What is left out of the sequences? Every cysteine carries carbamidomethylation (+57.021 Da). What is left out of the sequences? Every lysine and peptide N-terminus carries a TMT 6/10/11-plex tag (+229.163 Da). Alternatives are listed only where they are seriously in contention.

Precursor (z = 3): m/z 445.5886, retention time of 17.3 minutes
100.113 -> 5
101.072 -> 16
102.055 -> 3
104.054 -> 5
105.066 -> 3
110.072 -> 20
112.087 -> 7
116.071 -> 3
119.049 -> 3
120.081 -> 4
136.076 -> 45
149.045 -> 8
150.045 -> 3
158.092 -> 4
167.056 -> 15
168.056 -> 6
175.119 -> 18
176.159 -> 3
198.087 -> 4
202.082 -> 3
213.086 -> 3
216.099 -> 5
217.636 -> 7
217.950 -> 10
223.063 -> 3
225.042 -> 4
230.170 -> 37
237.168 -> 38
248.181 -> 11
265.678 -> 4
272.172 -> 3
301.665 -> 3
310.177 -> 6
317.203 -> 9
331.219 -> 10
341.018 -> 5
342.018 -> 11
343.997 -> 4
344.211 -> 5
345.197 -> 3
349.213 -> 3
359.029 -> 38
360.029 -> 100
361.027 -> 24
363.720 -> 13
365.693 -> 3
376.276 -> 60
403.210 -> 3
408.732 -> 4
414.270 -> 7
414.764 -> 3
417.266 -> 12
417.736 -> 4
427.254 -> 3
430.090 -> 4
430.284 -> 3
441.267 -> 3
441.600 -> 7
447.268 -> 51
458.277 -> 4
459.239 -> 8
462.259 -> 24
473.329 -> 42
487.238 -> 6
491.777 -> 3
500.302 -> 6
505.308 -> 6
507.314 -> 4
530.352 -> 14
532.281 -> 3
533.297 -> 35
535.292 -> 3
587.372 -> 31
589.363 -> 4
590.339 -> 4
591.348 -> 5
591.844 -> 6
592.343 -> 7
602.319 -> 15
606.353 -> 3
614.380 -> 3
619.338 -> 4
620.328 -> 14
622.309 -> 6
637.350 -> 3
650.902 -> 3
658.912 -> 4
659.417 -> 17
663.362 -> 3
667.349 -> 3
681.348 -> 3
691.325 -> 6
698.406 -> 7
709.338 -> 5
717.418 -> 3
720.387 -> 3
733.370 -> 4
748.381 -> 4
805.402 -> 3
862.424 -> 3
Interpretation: TMASQGGPK 0.99
PTMs: only the fixed ones | Formula: C51[13C]8H101N13[15N]2O17S | Calculated monoisotopic mass: 1333.7430 Da | Precursor error: +0.8 ppm | Share of listed intensity explained: 35% | Bonds covered: 8 of 8 | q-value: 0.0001 | Measured neutral mass: 1333.744 Da | Residues whose order the peaks leave open: none
Peak labels:
376.276	y1
473.329	y2
237.168	y2++
230.170	whole tag
533.297	b3
587.372	y4
462.259	b2
101.072	Imm-Q
602.319	b4-H2O
620.328	b4
530.352	y3
331.219	b1
698.406	y5-NH3
104.054	Imm-M
748.381	b5
265.678	y3++
805.402	b6
862.424	b7
720.387	a5

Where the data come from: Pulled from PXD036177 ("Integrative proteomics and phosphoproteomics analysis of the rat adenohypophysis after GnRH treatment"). The origin of the sample is Rattus norvegicus. Experimental condition: material: adenohypophysis; multiplexed conditions: negative control and GnRH (gonadorelin) treated. Protein digestion was performed with trypsin. Fragmentation by HCD; spectra measured on Q Exactive HF.